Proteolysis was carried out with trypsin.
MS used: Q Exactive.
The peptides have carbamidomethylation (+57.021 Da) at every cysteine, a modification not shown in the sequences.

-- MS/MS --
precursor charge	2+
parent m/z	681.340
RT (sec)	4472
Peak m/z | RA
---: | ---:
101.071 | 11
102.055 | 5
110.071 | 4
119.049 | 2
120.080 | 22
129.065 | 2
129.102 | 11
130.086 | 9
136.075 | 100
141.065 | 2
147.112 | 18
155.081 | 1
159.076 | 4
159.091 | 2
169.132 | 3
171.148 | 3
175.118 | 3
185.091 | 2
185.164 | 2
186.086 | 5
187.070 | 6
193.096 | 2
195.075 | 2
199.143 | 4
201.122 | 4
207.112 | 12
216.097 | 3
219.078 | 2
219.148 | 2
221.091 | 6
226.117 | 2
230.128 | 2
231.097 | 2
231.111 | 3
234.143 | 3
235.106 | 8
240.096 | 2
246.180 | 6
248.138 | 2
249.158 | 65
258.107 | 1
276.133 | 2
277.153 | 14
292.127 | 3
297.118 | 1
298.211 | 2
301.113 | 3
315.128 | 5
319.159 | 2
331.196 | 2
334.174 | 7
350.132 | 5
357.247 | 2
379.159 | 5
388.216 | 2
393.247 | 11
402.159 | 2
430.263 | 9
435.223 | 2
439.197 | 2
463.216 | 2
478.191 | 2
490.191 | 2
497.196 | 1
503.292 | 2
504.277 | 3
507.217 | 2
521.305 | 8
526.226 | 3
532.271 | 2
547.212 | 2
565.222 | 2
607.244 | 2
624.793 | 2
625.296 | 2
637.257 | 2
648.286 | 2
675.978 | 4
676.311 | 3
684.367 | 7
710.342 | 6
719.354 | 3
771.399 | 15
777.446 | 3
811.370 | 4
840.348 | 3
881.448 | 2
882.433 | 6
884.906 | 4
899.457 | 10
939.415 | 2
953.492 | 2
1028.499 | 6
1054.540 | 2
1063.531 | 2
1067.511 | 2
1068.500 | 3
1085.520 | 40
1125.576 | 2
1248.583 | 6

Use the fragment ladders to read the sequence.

Precursor: m/z 681.340; charge: 2+; neutral mass: 1360.665 Da.

From the C-terminus, the y series, with water plus one proton (19.018) as its origin:
y1 147.112: +128.094 = K
y2 246.180: +99.068 = V
y3 393.247: +147.067 = F
y4 521.305: +128.058 = Q
y5 684.367: +163.062 = Y
y6 771.399: +87.032 = S
y7 899.457: +128.058 = Q
y8 1028.499: +129.042 = E
y9 1085.520: +57.021 = G
y10 1248.583: +163.063 = Y
Between the last y ion and the whole peptide (MH+): 113.09 = L/I

Starting from a proton (1.007), the b series reads from the N-terminus:
b2 277.153: +276.146 = perhaps L/I + Y (order unknown)
b3 334.174: +57.021 = G
b4 463.216: +129.042 = E

Result: LYGEQSYQFVK, 1360.666 Da (calculated). The ladders do not distinguish L from I.

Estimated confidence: 99%
What each peak is:
101.071  Q immonium
102.055  E immonium
120.080  F immonium
129.102  y1-H2O
130.086  y1-NH3
136.075  Y immonium
147.112  y1
159.076  int GE-CO
187.070  int GE
193.096  int YG-CO
216.097  int QS
221.091  int YG
240.096  int EQ-H2O
246.180  y2
248.138  int QF-CO
249.158  a2
258.107  int EQ
276.133  int QF
277.153  b2
292.127  int YQ
297.118  int GEQ-H2O
315.128  int GEQ
334.174  b3
350.132  int YGE
379.159  int QSY
393.247  y3
402.159  int GEQS
435.223  a4
439.197  int YQF
463.216  b4
478.191  int YGEQ
503.292  y4-H2O
504.277  y4-NH3
507.217  int QSYQ
521.305  y4
526.226  int SYQF
624.793  y10²⁺
625.296  y10²⁺ M+1
684.367  y5
771.399  y6
881.448  y7-H2O
882.433  y7-NH3
899.457  y7
1028.499  y8
1067.511  y9-H2O
1068.500  y9-NH3
1085.520  y9
1248.583  y10